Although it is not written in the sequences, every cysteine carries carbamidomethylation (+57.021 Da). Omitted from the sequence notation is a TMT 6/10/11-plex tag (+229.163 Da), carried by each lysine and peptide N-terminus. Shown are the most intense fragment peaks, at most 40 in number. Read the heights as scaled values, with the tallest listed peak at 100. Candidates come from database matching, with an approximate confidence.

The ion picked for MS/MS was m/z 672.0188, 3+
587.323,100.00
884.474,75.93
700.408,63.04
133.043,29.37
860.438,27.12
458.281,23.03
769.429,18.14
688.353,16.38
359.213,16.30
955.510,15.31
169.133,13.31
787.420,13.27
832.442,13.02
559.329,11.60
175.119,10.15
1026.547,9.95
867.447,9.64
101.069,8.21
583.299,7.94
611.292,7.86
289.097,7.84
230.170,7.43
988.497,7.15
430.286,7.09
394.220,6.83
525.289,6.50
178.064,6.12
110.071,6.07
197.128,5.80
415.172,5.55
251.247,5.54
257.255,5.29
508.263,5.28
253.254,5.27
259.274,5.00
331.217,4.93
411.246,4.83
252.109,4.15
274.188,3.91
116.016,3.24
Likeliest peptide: EVELCQAAPVYNHVR (0.99)
Formula: C85[13C]4H141N24[15N]O26S
Precursor error: +2.0 ppm
Bond coverage: 14 of 14
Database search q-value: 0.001
Stretches of unproven order: none
Fragment annotation:
| m/z | ion |
|---|---|
| 175.119 | y1+ |
| 274.188 | y2+ |
| 411.246 | y3+ |
| 525.289 | y4+ |
| 688.353 | y5+ |
| 787.420 | y6+ |
| 884.474 | y7+ |
| 955.510 | y8+ |
| 1026.547 | y9+ |
| 359.213 | b1+ |
| 458.281 | b2+ |
| 587.323 | b3+ |
| 700.408 | b4+ |
| 860.438 | b5+ |
| 988.497 | b6+ |
| 508.263 | y4-NH3+ |
| 867.447 | y7-NH3+ |
| 331.217 | a1+ |
| 430.286 | a2+ |
| 559.329 | a3+ |
| 832.442 | a5+ |
| 169.133 | int(PV-CO) |
| 197.128 | int(PV) |
| 252.109 | int(NH) |
| 289.097 | int(CQ) |
| 415.172 | int(YNH) |
| 611.292 | int(PVYNH) |
| 110.071 | imm. H |
| 133.043 | imm. C(cam) |
| 230.170 | whole tag |

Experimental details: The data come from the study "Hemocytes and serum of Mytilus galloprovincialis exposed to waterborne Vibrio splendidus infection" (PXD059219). The sample analysed here came from Mytilus galloprovincialis. Recorded for this sample: run type: fraction series; material: hemocytes; tmt mix: 5 control and 5 Vibrio splendidus infected pools; fraction: high pH fraction 3. Cleaved with trypsin. Measured on LTQ Orbitrap Elite.